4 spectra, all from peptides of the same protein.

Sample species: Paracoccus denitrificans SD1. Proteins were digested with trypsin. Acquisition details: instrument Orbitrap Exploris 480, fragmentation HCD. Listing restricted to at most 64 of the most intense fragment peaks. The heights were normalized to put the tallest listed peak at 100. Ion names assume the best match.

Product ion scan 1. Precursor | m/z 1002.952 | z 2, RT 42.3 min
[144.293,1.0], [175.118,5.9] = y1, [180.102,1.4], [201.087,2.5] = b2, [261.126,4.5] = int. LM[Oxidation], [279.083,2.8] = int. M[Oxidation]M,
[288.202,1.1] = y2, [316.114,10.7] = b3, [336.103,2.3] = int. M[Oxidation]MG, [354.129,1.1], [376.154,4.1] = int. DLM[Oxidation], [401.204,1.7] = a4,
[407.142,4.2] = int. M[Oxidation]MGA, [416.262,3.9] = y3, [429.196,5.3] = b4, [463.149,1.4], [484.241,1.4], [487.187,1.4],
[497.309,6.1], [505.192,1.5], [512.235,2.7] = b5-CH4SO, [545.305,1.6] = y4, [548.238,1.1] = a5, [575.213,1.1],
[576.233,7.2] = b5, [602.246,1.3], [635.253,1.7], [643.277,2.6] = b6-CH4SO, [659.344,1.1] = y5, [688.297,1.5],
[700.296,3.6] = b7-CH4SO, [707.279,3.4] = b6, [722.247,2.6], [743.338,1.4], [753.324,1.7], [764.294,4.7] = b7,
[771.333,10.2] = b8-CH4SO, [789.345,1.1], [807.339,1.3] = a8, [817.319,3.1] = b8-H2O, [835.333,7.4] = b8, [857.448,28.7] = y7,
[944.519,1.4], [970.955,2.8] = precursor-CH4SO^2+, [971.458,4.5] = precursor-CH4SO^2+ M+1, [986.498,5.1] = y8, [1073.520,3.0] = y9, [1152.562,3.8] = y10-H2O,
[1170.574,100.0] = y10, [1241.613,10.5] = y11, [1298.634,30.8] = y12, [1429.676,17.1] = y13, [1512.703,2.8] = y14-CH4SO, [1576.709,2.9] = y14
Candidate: AEDLM[Oxidation]MGAPSEPTNEQLR
Match probability: 0.99
Close rivals: n/a

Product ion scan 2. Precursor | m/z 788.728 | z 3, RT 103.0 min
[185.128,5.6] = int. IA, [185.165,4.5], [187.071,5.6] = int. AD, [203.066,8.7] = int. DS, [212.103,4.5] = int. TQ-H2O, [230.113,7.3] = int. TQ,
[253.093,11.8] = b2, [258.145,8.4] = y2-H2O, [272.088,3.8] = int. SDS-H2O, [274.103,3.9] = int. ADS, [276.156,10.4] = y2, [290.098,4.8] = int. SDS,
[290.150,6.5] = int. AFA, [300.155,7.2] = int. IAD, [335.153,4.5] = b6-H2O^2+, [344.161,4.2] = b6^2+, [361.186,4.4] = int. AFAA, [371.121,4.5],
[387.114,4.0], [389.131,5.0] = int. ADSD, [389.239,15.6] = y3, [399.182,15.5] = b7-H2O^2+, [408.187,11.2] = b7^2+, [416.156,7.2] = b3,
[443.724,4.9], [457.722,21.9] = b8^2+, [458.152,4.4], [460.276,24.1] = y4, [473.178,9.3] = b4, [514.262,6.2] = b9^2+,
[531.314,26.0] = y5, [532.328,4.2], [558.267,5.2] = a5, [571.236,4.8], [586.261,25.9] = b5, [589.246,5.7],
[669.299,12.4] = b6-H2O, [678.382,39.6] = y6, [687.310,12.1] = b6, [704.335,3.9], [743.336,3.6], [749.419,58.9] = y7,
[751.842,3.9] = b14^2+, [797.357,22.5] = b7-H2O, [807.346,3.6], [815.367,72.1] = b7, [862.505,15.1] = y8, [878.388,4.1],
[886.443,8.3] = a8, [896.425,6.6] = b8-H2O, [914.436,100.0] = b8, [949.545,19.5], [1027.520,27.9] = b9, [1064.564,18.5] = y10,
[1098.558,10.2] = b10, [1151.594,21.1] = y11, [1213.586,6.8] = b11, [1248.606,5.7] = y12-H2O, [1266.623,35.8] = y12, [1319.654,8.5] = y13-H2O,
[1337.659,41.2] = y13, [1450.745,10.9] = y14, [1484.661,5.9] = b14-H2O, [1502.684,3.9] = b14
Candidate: DHYGITQVIADSDSLAFAALEK
Match probability: 0.99
Close rivals: n/a

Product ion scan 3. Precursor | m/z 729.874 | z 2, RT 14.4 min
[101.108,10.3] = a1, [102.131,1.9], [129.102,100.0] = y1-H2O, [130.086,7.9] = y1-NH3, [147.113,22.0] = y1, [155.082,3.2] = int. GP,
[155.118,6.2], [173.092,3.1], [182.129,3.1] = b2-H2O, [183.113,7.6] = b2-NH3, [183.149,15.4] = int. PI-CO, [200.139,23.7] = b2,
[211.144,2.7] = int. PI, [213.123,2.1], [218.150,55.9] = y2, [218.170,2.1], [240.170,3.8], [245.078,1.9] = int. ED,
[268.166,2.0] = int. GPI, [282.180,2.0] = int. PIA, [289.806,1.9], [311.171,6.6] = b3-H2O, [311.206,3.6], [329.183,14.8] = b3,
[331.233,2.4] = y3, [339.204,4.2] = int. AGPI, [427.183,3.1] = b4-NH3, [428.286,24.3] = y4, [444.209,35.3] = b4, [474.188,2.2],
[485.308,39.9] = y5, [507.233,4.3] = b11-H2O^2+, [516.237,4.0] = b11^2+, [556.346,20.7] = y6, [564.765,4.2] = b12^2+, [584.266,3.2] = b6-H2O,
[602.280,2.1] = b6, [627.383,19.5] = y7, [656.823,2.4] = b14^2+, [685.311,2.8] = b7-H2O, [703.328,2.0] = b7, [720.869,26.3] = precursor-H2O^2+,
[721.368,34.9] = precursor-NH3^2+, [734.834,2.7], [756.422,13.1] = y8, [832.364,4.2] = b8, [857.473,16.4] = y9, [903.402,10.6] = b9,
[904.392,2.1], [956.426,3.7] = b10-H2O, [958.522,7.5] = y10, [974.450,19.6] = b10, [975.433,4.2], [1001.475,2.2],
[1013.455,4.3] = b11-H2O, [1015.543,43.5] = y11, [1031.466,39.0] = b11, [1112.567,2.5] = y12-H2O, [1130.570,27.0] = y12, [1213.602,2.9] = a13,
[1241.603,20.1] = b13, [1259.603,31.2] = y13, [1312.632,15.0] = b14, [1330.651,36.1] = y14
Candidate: KAEDGTTEAAGPIAK
Match probability: 0.99
Close rivals: n/a

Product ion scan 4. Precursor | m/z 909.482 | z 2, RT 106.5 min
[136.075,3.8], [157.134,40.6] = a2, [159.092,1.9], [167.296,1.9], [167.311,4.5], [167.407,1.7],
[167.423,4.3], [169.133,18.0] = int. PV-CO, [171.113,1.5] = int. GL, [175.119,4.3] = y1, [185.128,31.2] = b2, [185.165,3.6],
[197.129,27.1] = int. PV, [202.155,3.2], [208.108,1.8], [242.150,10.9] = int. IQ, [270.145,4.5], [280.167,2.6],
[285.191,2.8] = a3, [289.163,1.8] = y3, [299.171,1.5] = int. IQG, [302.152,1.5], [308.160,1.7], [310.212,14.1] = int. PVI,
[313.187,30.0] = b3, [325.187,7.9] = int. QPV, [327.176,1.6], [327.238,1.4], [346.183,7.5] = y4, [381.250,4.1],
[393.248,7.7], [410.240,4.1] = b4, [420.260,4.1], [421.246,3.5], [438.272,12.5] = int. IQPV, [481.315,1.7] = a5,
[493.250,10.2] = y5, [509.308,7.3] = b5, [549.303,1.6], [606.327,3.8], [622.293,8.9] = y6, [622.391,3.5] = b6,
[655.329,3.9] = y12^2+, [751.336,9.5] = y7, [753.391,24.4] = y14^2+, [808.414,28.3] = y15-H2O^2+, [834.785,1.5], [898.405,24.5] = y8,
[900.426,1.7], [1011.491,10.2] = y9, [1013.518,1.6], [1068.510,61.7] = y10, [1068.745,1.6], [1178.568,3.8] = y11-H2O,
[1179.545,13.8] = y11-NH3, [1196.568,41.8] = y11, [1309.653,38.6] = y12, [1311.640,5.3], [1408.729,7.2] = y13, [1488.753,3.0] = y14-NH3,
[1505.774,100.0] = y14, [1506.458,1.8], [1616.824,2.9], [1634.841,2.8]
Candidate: AIQPVIQGLFEEFGGGR
Match probability: 0.99
Close rivals: n/a

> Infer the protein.
Aspartate--tRNA(Asp/Asn) ligase (aspS, A1B431).

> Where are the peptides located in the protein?
DHYGITQVIADSDSLAFAALEK (43-64), AIQPVIQGLFEEFGGGR (252-268), KAEDGTTEAAGPIAK (361-375), AEDLMMGAPSEPTNEQLR (564-581).

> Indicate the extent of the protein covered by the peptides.
The peptides cover 72 of the 591 residues, i.e. 12%.